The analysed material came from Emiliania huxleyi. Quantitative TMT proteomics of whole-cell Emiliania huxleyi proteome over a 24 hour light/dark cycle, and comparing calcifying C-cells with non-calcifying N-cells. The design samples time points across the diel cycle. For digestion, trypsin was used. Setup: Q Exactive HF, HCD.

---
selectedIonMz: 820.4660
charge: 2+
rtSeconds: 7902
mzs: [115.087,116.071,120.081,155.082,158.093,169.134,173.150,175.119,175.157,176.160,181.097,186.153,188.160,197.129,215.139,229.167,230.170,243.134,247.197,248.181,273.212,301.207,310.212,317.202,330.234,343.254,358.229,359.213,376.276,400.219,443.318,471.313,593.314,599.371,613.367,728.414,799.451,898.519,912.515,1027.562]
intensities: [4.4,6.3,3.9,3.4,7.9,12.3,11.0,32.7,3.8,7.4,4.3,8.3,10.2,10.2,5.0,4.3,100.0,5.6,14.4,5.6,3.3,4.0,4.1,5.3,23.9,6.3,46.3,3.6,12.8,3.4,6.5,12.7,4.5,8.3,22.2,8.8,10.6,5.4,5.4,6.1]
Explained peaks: 158.093 -> y1-NH3, 169.134 -> internal PV-CO, 175.119 -> y1, 197.129 -> internal PV, 215.139 -> internal LE-CO, 230.170 -> tag ion, 243.134 -> internal LE, 310.212 -> internal PVL, 330.234 -> a1, 358.229 -> b1, 400.219 -> y3-NH3, 443.318 -> a2, 471.313 -> b2, 599.371 -> b3, 613.367 -> y5, 728.414 -> b4, 799.451 -> b5, 898.519 -> b6, 912.515 -> y8, 1027.562 -> b7
Putative peptide: [TMT6plex]-QIQEAVEPVLER
Match probability: 99%
PTMs: a TMT 6/10/11-plex tag on the N-terminus
Intensity explained: 73%
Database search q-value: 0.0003
Protein: Surfeit locus protein 4 (EMIHUDRAFT_422055, R1DGG4)
Position in protein: 7-18
Precursor neutral mass: 1638.917 Da